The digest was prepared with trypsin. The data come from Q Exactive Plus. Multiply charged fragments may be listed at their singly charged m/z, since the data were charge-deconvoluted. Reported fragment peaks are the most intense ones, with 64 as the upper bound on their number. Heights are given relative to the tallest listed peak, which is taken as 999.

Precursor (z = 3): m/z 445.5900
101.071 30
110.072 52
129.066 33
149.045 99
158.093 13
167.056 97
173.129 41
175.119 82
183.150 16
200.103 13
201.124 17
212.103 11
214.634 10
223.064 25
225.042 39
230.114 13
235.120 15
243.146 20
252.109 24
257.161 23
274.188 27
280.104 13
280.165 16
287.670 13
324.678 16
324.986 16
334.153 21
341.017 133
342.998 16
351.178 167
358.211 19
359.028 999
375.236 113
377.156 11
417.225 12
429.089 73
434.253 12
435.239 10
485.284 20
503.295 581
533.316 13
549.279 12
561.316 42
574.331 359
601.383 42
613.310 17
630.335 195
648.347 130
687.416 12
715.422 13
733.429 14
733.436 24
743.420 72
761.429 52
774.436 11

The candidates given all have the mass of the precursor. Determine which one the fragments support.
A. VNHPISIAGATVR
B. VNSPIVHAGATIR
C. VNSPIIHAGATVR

VNHPISIAGATVR, listed as A.

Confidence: confident
Marked peaks:
- 101.071: int. AG-CO
- 110.072: immonium H
- 129.066: int. AG
- 158.093: y(1)-NH3
- 173.129: int. IS-CO
- 175.119: y(1)
- 200.103: int. AGA
- 201.124: int. IS
- 212.103: int. GAT-H2O
- 214.634: y(4)-H2O^2
- 230.114: int. GAT
- 235.120: int. HP
- 243.146: y(5)-H2O^2
- 252.109: int. NH
- 257.161: y(2)-NH3
- 274.188: y(2)
- 287.670: y(6)^2
- 324.678: b(6)^2
- 334.153: b(3)-NH3
- 351.178: b(3)
- 358.211: y(3)-NH3
- 375.236: y(3)
- 485.284: y(5)-H2O
- 503.295: y(5)
- 561.316: b(5)
- 574.331: y(6)
- 630.335: b(6)-H2O
- 648.347: b(6)
- 687.416: y(7)
- 733.436: a(7)
- 743.420: b(7)-H2O
- 761.429: b(7)